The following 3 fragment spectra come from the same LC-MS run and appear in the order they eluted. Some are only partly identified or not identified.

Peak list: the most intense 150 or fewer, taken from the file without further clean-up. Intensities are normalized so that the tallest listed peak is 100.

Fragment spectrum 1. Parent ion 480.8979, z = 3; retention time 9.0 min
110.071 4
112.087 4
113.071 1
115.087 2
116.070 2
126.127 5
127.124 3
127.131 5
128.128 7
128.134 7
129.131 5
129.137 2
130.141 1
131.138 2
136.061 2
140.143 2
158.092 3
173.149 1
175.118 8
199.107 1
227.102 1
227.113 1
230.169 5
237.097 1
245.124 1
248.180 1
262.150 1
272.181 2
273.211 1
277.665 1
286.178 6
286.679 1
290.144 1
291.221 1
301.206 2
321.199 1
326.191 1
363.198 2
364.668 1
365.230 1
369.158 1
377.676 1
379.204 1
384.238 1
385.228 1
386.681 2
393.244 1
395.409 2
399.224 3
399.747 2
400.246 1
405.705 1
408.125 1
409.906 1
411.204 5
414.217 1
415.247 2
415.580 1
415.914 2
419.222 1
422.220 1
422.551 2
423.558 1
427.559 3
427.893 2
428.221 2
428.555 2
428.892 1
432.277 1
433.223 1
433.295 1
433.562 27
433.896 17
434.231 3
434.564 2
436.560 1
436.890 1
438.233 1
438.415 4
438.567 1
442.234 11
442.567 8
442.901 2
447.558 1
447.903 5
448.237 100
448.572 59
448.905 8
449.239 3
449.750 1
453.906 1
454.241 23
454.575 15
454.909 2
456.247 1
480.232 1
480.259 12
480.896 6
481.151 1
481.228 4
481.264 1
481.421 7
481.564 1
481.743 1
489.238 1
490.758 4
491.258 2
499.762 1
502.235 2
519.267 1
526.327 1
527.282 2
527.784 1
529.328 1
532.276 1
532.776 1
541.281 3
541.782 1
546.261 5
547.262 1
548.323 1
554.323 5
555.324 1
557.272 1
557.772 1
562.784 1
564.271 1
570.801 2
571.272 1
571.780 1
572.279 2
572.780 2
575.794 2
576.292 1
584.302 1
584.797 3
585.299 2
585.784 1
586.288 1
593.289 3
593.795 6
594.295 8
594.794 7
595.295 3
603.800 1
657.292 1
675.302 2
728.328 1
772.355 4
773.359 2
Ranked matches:
- [+229.1629]-ANRPEGGS[+79.9663]TSR [strong]
Matched peaks:
448.237: p-H3PO4+++
448.572: p-H3PO4+++ 13C
448.905: p-H3PO4+++ 13C2
175.118: y1
128.134: tag reporter
128.128: tag reporter
480.896: p+++
286.178: b3++
554.323: b3-NH3
127.131: tag reporter
126.127: tag reporter
129.131: tag reporter
546.261: y6-H3PO4
230.169: cleaved tag
772.355: y8-H3PO4
481.228: p+++ 13C
490.758: b8-H3PO4++
112.087: R-NH3 immonium
449.239: p-H3PO4+++ 13C3
584.797: b10-H3PO4++
127.124: tag reporter
158.092: y1-NH3
541.281: b9-H3PO4++
399.224: b5++
415.247: b2
363.198: y3
585.299: b10-H3PO4++ 13C
301.206: b1
386.681: y8-H3PO4++
129.137: tag reporter
131.138: tag reporter
491.258: b8-H3PO4++ 13C
773.359: y8-H3PO4 13C
675.302: y7-H3PO4
130.141: tag reporter
456.247: b7++
541.782: b9-H3PO4++ 13C
199.107: internal PE-CO
489.238: y5-H3PO4
262.150: y2
286.679: b3++ 13C
555.324: b3-NH3 13C
227.102: internal PE
326.191: b4-NH3++
547.262: y6-H3PO4 13C
481.564: p+++ 13C2
419.222: b6-NH3++
245.124: y2-NH3
273.211: a1
277.665: b3-NH3++

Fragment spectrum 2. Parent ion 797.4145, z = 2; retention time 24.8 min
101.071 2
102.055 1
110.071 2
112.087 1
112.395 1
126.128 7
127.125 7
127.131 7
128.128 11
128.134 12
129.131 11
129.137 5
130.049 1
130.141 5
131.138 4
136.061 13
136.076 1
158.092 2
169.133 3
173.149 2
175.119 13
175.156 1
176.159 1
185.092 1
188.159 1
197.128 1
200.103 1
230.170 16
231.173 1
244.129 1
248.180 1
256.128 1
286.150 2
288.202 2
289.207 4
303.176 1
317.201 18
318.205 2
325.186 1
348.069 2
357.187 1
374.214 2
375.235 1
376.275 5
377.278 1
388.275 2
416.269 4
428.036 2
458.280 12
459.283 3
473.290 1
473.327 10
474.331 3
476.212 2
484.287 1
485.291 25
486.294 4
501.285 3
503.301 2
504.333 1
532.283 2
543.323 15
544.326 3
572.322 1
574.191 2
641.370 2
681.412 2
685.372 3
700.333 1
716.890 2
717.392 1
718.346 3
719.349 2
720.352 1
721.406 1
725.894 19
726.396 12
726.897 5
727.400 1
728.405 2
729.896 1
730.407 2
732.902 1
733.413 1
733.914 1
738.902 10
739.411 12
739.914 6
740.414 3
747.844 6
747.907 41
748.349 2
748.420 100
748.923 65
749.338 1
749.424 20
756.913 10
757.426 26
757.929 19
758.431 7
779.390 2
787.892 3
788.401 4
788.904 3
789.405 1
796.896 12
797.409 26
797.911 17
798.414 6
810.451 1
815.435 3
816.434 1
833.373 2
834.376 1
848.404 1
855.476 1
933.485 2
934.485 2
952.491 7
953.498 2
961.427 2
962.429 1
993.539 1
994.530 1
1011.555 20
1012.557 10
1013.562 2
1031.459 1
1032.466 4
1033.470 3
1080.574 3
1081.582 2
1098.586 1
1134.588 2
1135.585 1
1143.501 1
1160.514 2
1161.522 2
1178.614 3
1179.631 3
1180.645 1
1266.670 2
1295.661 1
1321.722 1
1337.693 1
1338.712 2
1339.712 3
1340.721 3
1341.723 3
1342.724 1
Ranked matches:
- [+229.1629]-SVS[+79.9663]PVSSPAVAQR [very strong]
Matched peaks:
748.420: p-H3PO4++
748.923: p-H3PO4++ 13C
797.409: p++
485.291: b3-H3PO4
1011.555: y10
749.424: p-H3PO4++ 13C2
317.201: b1
797.911: p++ 13C
230.170: cleaved tag
175.119: y1
128.134: tag reporter
128.128: tag reporter
129.131: tag reporter
1012.557: y10 13C
127.131: tag reporter
126.128: tag reporter
127.125: tag reporter
798.414: p++ 13C2
129.137: tag reporter
130.141: tag reporter
131.138: tag reporter
416.269: b2
289.207: a1
486.294: b3-H3PO4 13C
788.401: p-H2O++
169.133: internal PV-CO
815.435: y8
788.904: p-H2O++ 13C
1080.574: y11-H3PO4
641.370: y6
388.275: a2
101.071: Q immonium
779.390: b5
728.405: y7
1081.582: y11-H3PO4 13C
1013.562: y10 13C2
374.214: y3
286.150: y2-NH3
318.205: b1 13C
158.092: y1-NH3
681.412: b5-H3PO4
994.530: y10-NH3
303.176: y2
112.087: R-NH3 immonium
789.405: p-H2O++ 13C2
231.173: cleaved tag 13C
357.187: y3-NH3
197.128: internal PV
855.476: b7-H3PO4
1321.722: b12-H3PO4
185.092: internal SP
200.103: internal AQ
816.434: y8 13C
993.539: y10-H2O
848.404: b6-H2O
256.128: internal SPA

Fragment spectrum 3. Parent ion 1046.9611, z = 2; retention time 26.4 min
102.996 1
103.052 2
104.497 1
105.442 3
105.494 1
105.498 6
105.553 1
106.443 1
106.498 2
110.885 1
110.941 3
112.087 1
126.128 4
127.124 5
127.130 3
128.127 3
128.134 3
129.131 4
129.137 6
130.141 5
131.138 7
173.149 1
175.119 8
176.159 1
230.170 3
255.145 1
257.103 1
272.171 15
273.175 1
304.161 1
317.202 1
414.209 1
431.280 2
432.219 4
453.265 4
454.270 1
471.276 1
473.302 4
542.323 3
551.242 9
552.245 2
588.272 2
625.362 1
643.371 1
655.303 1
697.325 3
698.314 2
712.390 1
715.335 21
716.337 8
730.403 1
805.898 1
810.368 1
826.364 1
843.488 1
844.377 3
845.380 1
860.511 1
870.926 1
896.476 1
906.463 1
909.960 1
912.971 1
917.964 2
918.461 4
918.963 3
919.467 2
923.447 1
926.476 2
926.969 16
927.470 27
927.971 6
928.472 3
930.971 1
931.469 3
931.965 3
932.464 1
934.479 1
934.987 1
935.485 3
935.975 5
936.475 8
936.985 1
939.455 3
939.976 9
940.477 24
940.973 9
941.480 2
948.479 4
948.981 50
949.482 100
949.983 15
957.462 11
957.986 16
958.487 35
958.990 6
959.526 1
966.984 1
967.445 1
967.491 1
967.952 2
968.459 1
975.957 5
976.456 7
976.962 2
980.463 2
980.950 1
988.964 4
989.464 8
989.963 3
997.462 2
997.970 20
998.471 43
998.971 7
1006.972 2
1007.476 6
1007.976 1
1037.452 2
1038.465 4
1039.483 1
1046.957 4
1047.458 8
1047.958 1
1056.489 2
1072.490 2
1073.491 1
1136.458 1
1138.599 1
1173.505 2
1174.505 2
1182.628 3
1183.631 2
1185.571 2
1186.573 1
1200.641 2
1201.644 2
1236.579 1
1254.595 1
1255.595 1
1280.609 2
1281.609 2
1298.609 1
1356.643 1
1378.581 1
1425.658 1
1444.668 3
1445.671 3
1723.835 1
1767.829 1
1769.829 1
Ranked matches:
- [+229.1629]-SRS[+79.9663]TS[+79.9663]LDLEPGEQER [moderate]
- [+229.1629]-S[+79.9663]RSTS[+79.9663]LDLEPGEQER [very weak]
- [+229.1629]-SRST[+79.9663]S[+79.9663]LDLEPGEQER [very weak]
Matched peaks under the best match:
998.471: p-H3PO4++ 13C
715.335: y6
997.970: p-H3PO4++
957.462: y8
1047.458: p++ 13C
175.119: y1
716.337: y6 13C
131.138: tag reporter
998.971: p-H3PO4++ 13C2
129.137: tag reporter
130.141: tag reporter
127.124: tag reporter
126.128: tag reporter
129.131: tag reporter
473.302: b2
432.219: y3
1046.957: p++
230.170: cleaved tag
127.130: tag reporter
128.134: tag reporter
697.325: y6-H2O
128.127: tag reporter
844.377: y7
542.323: b3-H3PO4
939.455: y8-H2O
1280.609: b9-H3PO4
1185.571: y10
1072.490: y9
698.314: y6-NH3
1281.609: b9-H3PO4 13C
1047.958: p++ 13C2
643.371: b4-H3PO4
923.447: b6-H3PO4
112.087: R-NH3 immonium
1073.491: y9 13C
1254.595: y11-H3PO4
1136.458: b7
304.161: y2
1186.573: y10 13C
810.368: b5-H3PO4
845.380: y7 13C
826.364: y7-H2O
1378.581: b9
1255.595: y11-H3PO4 13C
317.202: b1
414.209: y3-H2O

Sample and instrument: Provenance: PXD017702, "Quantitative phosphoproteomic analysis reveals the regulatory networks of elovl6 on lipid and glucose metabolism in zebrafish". Sample organism: Danio rerio. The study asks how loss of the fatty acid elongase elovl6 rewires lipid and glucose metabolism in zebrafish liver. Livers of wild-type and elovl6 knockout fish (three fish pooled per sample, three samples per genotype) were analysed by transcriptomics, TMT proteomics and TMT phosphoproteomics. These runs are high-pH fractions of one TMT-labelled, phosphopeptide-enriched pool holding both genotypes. Experimental condition: material: liver; extract: IMAC phosphopeptide enrichment; tmt mix: wild type and elovl6 knockout livers. Peptides were produced with trypsin as the protease. For these measurements the instrument was Q Exactive Plus and fragmentation was done by HCD.